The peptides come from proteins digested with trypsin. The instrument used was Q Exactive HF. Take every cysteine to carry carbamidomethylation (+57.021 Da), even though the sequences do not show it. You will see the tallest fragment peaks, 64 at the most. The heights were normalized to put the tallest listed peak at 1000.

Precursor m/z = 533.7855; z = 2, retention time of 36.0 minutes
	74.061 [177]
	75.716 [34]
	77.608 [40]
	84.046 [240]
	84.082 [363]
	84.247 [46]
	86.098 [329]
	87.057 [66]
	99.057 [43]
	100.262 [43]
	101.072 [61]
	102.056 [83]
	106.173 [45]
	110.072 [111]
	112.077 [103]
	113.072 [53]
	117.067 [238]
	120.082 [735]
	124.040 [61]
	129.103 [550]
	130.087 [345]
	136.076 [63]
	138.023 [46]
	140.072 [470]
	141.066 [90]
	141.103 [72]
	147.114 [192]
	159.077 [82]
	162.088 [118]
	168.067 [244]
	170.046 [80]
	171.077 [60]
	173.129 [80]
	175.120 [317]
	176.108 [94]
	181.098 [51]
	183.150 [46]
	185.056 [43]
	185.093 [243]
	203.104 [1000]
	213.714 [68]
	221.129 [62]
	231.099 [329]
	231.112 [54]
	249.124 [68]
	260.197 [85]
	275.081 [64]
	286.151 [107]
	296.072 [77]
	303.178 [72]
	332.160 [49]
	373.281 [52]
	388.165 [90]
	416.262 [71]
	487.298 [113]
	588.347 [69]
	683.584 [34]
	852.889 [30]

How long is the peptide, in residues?
9 residues.

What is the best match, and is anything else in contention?
TEFTTALQR (very high)

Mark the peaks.
74.06 a1; 84.05 imm E-H2O; 86.10 imm L/I; 101.07 imm Q; 102.06 imm E; 120.08 imm F; 175.12 y1; 203.10 a2; 231.10 b2; 286.15 y2-NH3; 303.18 y2; 416.26 y3; 487.30 y4; 588.35 y5